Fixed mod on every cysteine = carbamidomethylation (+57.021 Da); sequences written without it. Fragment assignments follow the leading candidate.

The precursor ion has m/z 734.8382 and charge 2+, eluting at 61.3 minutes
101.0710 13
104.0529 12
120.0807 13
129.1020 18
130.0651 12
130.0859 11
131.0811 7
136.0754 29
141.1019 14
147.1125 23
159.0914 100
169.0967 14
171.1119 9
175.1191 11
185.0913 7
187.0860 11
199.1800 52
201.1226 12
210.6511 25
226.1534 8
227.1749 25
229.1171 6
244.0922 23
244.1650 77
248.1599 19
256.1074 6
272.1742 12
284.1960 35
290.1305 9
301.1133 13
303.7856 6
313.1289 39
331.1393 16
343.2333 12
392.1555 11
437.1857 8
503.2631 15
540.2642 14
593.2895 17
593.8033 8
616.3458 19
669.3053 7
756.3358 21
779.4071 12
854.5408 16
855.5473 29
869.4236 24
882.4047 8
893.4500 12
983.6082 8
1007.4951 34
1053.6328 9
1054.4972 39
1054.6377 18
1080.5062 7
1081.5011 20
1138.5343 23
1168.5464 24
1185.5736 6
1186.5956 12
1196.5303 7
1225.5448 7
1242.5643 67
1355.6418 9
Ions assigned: 147.1125 y1 +K | 244.1650 y2 +P | 343.2333 y3 +V | 503.2631 y4 +C | 616.3458 y5 +L | 779.4071 y6 +Y | 893.4500 y7 +N | 1007.4951 y8 +N | 1138.5343 y9 +M | 331.1393 b3 +GSW | 129.1020 y1-H2O | 130.0859 y1-NH3 | 226.1534 y2-H2O | 313.1289 b3-H2O | 392.1555 int NNY | 437.1857 int YLC | 104.0529 M immonium | 136.0754 Y immonium | 159.0914 W immonium
Plausible peptides: {"GSWMNNYLCVPK": "99%"}
Calculated mass: 1467.6639 Da; Share of listed intensity explained: 40%; Backbone bonds with an ion: 9 of 11; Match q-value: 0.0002; From protein: Metalloendopeptidase (LOC116308605, A0A6P8J4F4); Position in protein: 498-509; Residues the ladder does not order: G1-W3

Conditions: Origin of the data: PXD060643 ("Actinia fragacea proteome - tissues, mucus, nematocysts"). Derived from Actinia fragacea. Proteome survey of the sea anemone Actinia fragacea, comparing the venomous nematocyst extract with four tissues (acrorhagi, tentacles, mesenteric filaments, column) and mucus secretion. Nematocysts were isolated from pooled tentacles of specimen batches, and tissues and mucus were dissected from three specimens, to catalogue toxins, antimicrobial peptides and other bioactive proteins. Sample details: material: nematocysts; extract: SDT buffer protein extract, trypsin digest. Protein cleavage by trypsin. Instrument for these spectra: Q Exactive HF.